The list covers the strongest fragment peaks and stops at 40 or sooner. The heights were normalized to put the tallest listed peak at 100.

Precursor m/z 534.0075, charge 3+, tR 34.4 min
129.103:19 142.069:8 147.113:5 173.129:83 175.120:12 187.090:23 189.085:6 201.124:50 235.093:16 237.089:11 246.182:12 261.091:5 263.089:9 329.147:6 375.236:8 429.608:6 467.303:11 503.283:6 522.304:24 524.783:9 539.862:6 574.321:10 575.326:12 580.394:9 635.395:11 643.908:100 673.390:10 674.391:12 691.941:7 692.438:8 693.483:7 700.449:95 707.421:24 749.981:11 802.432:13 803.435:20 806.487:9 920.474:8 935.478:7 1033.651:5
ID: TVIPRKVVGKFSIR
Confidence: 99%
Other candidates: -
Monoisotopic mass: 1598.9984 Da
Intensity explained: 67%
Species: Homo sapiens
Order not shown by the fragments: P4-R5, K6-V7, G9-K10, S12-I13
Annotation:
173.129 → a2
175.120 → y1
201.124 → b2
375.236 → y3
429.608 → y11³⁺
467.303 → b9-NH3²⁺
522.304 → y4
539.862 → b10²⁺
580.394 → int PRKVV
635.395 → y11-NH3²⁺
643.908 → y11²⁺
691.941 → y12-NH3²⁺
692.438 → y12-NH3²⁺ M+1
700.449 → y12²⁺
707.421 → y6
749.981 → y13²⁺
806.487 → y7
1033.651 → y9

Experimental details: The sample was obtained from Homo sapiens. The digesting enzyme was trypsin. The technique used to fragment the peptides was HCD.